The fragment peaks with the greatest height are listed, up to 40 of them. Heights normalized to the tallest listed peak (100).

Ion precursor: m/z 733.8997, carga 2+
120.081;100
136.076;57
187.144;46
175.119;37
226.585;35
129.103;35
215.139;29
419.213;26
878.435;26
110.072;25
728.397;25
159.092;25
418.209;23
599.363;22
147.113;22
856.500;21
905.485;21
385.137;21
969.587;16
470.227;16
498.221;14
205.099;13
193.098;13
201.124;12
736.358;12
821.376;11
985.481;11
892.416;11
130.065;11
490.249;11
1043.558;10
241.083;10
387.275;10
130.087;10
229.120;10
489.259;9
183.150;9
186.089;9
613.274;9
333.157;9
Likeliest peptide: [-17.0265]-QSADILKEPDVIR, very high
Modifications: cyclisation to pyroglutamate on the N-terminus | Chemical formula: C64H107N17O22 | Calculated monoisotopic mass: 1465.7777 Da | Precursor mass error: +4.9 ppm | Measured neutral mass: 1465.785 Da
Fragment annotation: y1+ = 175.119 | y6+ = 728.397 | y5+ = 599.363 | y7+ = 856.500 | b4+ = 385.137 | y8+ = 969.587 | a5+ = 470.227 | b5+ = 498.221 | y3+ = 387.275

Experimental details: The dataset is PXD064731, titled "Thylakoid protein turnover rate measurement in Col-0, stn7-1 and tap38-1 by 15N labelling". Sampled organism(s): Arabidopsis thaliana. Sample conditions: strain: Col-0; genotype: wild type; treatment: 15N metabolic labelling. Digestion was done with trypsin. Run on Orbitrap Exploris 240, fragmented with HCD.